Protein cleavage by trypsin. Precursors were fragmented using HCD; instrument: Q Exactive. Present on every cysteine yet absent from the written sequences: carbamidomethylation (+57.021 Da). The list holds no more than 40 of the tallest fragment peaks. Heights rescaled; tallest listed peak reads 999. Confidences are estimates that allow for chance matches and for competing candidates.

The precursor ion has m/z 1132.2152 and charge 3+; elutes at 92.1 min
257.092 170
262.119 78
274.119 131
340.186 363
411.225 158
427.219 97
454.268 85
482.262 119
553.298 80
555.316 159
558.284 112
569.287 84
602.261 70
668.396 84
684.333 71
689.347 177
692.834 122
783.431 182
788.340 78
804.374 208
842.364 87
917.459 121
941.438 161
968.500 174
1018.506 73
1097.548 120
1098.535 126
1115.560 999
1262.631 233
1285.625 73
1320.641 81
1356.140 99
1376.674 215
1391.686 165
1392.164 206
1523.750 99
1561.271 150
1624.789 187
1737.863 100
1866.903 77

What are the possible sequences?
WSPELAAACEVWKEITFNFPTIDKLDGQE
Confidence in the match: very high, 99%
Other candidates: -

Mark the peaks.
1115.560 [y10], 340.186 [internal PEL], 1262.631 [y11], 1376.674 [y12], 804.374 [y7], 1624.789 [y14], 689.347 [y6], 1391.686 [y24²⁺], 555.316 [internal PTIDK], 411.225 [internal PELA], 1561.271 [y27²⁺], 274.119 [b2], 1098.535 [y10-NH3], 917.459 [y8], 1097.548 [y10-H2O], 482.262 [internal PELAA], 558.284 [y10²⁺], 1737.863 [y15], 1523.750 [y13], 427.219 [internal SPEL], 668.396 [internal PTIDKL], 1320.641 [y22²⁺], 553.298 [internal PELAAA], 262.119 [internal FN], 1866.903 [y16], 1018.506 [y9], 684.333 [b6]